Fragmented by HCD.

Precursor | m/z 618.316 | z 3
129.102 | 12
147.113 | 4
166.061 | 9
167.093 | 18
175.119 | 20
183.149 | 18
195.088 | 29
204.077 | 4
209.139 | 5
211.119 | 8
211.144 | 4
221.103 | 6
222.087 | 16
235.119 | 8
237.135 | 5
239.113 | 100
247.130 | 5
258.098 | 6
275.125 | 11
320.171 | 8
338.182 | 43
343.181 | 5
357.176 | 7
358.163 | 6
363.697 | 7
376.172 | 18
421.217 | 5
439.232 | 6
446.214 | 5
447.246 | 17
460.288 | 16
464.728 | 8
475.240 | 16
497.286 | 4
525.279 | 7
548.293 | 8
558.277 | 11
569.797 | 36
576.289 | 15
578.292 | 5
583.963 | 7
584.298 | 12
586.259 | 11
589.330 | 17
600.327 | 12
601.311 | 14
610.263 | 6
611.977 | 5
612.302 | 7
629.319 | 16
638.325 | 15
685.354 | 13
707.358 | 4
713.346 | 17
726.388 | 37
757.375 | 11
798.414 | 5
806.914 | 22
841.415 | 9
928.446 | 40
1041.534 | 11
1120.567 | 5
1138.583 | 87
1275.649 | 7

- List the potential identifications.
  THVTHHLVSDHEATLR [99%]

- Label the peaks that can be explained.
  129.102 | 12 ?
147.113 | 4 ?
166.061 | 9 ?
167.093 | 18 ?
175.119 | 20 y1
183.149 | 18 ?
195.088 | 29 ?
204.077 | 4 ?
209.139 | 5 internal HV-CO
211.119 | 8 a2
211.144 | 4 ?
221.103 | 6 b2-H2O
222.087 | 16 ?
235.119 | 8 ?
237.135 | 5 internal HV
239.113 | 100 b2
247.130 | 5 internal HH-CO
258.098 | 6 ?
275.125 | 11 internal HH
320.171 | 8 b3-H2O
338.182 | 43 b3
343.181 | 5 ?
357.176 | 7 b6²⁺
358.163 | 6 internal THH-H2O
363.697 | 7 y6²⁺
376.172 | 18 internal THH
421.217 | 5 ?
439.232 | 6 b4
446.214 | 5 ?
447.246 | 17 ?
460.288 | 16 y4
464.728 | 8 y8²⁺
475.240 | 16 internal HVTH
497.286 | 4 ?
525.279 | 7 ?
548.293 | 8 a5
558.277 | 11 b5-H2O
569.797 | 36 ?
576.289 | 15 b5
578.292 | 5 ?
583.963 | 7 ?
584.298 | 12 ?
586.259 | 11 ?
589.330 | 17 y5
600.327 | 12 ?
601.311 | 14 ?
610.263 | 6 ?
611.977 | 5 ?
612.302 | 7 ?
629.319 | 16 ?
638.325 | 15 ?
685.354 | 13 a6
707.358 | 4 ?
713.346 | 17 b6
726.388 | 37 y6
757.375 | 11 ?
798.414 | 5 ?
806.914 | 22 ?
841.415 | 9 y7
928.446 | 40 y8
1041.534 | 11 ?
1120.567 | 5 ?
1138.583 | 87 ?
1275.649 | 7 ?

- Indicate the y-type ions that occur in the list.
  y1, y4, y5, y6, y7 and y8.

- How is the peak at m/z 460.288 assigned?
  Ion y4 is the peak at m/z 460.288: the last 4 residues (ATLR), charge 1+.

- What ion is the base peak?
  Peak m/z 239.113 -> b2: the first 2 residues (TH), charge 1+.

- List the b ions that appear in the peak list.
  b2, b3, b4, b5 and b6.